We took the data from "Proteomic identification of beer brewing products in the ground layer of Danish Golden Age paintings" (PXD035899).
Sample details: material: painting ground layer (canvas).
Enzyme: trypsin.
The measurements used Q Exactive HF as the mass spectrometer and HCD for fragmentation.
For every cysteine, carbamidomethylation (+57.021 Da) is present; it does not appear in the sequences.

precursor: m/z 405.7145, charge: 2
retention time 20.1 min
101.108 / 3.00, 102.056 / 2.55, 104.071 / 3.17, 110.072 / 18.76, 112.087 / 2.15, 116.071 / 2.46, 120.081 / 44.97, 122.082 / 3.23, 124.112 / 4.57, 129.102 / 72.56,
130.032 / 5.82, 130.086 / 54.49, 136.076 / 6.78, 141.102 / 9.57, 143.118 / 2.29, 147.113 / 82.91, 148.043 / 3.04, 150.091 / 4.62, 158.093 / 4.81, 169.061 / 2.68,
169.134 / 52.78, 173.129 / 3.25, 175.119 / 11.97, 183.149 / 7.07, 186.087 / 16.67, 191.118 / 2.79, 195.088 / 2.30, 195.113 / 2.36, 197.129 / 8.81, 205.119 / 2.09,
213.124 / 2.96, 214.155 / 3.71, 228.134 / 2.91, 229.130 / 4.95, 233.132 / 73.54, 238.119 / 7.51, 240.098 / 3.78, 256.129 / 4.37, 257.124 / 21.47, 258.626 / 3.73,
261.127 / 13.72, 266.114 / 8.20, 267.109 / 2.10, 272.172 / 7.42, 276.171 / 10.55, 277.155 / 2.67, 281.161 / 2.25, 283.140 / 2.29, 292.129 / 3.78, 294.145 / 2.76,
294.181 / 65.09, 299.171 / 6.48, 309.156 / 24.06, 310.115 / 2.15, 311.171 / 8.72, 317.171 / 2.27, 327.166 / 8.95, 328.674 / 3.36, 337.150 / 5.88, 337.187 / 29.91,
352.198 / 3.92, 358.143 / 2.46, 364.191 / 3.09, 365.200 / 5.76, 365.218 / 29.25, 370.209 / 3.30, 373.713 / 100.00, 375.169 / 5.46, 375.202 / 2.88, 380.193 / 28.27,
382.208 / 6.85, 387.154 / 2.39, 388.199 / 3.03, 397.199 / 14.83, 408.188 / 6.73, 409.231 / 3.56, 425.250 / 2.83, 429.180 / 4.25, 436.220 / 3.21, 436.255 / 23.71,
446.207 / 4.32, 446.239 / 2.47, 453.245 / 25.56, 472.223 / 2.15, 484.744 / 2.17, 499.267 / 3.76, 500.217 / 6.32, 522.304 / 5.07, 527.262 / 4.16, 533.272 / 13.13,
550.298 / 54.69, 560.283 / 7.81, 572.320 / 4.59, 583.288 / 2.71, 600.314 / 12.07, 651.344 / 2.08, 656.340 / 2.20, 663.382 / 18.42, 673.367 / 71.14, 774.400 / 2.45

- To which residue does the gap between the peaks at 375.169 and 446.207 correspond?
  The residue matching the gap of 71.038 is alanine (A), residue mass 71.037.

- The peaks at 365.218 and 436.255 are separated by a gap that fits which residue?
  Here the gap is 71.037, a match for alanine (A) with its residue mass of 71.037.

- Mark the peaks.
  147.113 -> y(1), 294.181 -> y(2), 365.218 -> y(3), 436.255 -> y(4), 550.298 -> y(5), 663.382 -> y(6), 261.127 -> b(2), 375.169 -> b(3), 446.207 -> b(4), 129.102 -> y(1)-H2O, 130.086 -> y(1)-NH3, 276.171 -> y(2)-H2O, 277.155 -> y(2)-NH3, 533.272 -> y(5)-NH3, 197.129 -> b(2)-CH4SO, 311.171 -> b(3)-CH4SO, 358.143 -> b(3)-NH3, 382.208 -> b(4)-CH4SO, 429.180 -> b(4)-NH3, 453.245 -> b(5)-CH4SO, 500.217 -> b(5)-NH3, 600.314 -> b(6)-CH4SO, 233.132 -> a(2), 373.713 -> p-CH4SO 2+, 397.199 -> p-NH3 2+, 257.124 -> int NAA, 299.171 -> int LNA, 370.209 -> int LNAA, 101.108 -> imm(K), 120.081 -> imm(F)

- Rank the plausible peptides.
  M[Oxidation]LNAAFK [99%]

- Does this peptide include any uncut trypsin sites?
  None.